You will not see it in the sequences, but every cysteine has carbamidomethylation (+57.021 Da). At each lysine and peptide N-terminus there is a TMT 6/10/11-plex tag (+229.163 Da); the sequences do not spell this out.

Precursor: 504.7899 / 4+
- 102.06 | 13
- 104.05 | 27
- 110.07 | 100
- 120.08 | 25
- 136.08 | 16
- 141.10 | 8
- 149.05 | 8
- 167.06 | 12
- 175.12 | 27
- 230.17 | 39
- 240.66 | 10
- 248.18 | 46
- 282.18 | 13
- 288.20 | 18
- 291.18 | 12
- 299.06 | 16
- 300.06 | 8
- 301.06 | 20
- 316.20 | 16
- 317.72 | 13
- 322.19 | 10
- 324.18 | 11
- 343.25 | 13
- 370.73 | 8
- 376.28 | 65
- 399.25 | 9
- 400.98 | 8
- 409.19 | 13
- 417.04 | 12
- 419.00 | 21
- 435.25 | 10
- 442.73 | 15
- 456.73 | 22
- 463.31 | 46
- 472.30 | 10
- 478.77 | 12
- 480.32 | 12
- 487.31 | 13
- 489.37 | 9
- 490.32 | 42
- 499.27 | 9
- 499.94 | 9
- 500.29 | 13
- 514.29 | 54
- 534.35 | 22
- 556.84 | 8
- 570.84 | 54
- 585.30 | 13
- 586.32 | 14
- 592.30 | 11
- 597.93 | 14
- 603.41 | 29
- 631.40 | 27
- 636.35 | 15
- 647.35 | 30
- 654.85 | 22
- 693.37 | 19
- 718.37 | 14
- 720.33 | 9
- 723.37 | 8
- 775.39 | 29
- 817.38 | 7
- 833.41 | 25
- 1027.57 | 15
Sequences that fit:
#1 RPISADSAIMNPASK (confidence 0.99)
PTMs: only the fixed ones | Elemental formula: C81[13C]8H152N22[15N]2O26S | Calculated mass: 2015.1239 Da | Mass error: +3.2 ppm | Cleavages seen: 9 of 14 | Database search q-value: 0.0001 | Species: Rattus norvegicus | Precursor neutral mass: 2015.130 Da | Order not shown by the fragments: R1-D6
Fragment assignments: 376.28 y1, 570.84 b9^2, 514.29 b8^2, 463.31 y2, 230.17 cleaved tag, 631.40 y4, 104.05 imm. M, 534.35 y3, 693.37 b11^2, 316.20 y4^2, 1027.57 b8, 636.35 b10^2, 500.29 parent-18^4, 478.77 b7^2, 435.25 b6^2

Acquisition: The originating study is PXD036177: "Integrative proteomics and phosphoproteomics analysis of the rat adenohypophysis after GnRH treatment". organism=Rattus norvegicus. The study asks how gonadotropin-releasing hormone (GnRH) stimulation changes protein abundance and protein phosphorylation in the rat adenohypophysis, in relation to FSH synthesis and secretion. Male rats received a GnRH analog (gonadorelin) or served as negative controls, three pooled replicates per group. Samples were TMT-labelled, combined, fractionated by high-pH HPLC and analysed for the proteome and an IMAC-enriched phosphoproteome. Sample conditions: material: adenohypophysis; multiplexed conditions: negative control and GnRH (gonadorelin) treated. Cleaved with trypsin. Instrument: Q Exactive HF (fragmentation by HCD).